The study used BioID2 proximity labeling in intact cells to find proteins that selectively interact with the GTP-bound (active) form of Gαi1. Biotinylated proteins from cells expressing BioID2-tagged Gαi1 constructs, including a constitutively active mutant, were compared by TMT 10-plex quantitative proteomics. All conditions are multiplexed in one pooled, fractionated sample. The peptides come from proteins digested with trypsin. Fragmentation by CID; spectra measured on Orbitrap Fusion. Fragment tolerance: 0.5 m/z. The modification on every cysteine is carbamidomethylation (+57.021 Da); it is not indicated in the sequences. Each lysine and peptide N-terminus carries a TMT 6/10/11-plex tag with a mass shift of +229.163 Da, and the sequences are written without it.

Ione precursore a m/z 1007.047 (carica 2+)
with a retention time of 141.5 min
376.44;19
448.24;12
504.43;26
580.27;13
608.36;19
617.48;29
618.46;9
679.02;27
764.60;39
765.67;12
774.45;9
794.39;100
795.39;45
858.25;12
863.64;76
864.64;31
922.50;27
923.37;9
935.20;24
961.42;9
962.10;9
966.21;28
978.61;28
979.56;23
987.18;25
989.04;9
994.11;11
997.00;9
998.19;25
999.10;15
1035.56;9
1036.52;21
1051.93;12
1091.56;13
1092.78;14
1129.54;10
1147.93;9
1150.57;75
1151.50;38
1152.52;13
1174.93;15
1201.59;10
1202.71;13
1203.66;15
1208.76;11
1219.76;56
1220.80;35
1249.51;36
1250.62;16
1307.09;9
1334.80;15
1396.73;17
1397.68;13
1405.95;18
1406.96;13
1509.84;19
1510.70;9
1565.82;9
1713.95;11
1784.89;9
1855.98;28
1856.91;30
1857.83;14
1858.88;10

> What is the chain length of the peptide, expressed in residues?
Residues: 13.

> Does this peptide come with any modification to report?
No modification to report.

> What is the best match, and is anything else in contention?
AFCADQLDVFLQK (prob. 0.99)

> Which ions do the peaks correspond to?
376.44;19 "y1"
448.24;12 "b2"
504.43;26 "y2"
580.27;13 "a3"
608.36;19 "b3"
617.48;29 "y3"
618.46;9 "y3+i"
679.02;27 "?"
764.60;39 "y4"
765.67;12 "y4+i"
774.45;9 "y11-H2O^2"
794.39;100 "b5"
795.39;45 "b5+i"
858.25;12 "?"
863.64;76 "y5"
864.64;31 "y5+i"
922.50;27 "b6"
923.37;9 "b6+i"
935.20;24 "?"
961.42;9 "?"
962.10;9 "?"
966.21;28 "?"
978.61;28 "y6"
979.56;23 "?"
987.18;25 "?"
989.04;9 "?"
994.11;11 "?"
997.00;9 "?"
998.19;25 "prec-H2O^2"
999.10;15 "?"
1035.56;9 "b7"
1036.52;21 "?"
1051.93;12 "?"
1091.56;13 "?"
1092.78;14 "?"
1129.54;10 "?"
1147.93;9 "?"
1150.57;75 "b8"
1151.50;38 "b8+i"
1152.52;13 "?"
1174.93;15 "?"
1201.59;10 "?"
1202.71;13 "y8-NH3"
1203.66;15 "?"
1208.76;11 "?"
1219.76;56 "y8"
1220.80;35 "y8+i"
1249.51;36 "b9"
1250.62;16 "b9+i"
1307.09;9 "?"
1334.80;15 "y9"
1396.73;17 "b10"
1397.68;13 "b10+i"
1405.95;18 "y10"
1406.96;13 "y10+i"
1509.84;19 "b11"
1510.70;9 "b11+i"
1565.82;9 "y11"
1713.95;11 "?"
1784.89;9 "?"
1855.98;28 "?"
1856.91;30 "?"
1857.83;14 "?"
1858.88;10 "?"

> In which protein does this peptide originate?
RNA-binding protein 27 (RBM27, Q9P2N5), residues 47 to 59.

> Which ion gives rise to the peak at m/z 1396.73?
The signal at m/z 1396.73 is annotated b10: the first 10 residues (AFCADQLDVF), charge 1+.

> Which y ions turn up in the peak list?
y1, y2, y3, y4, y5, y6, y8, y9, y10 and y11.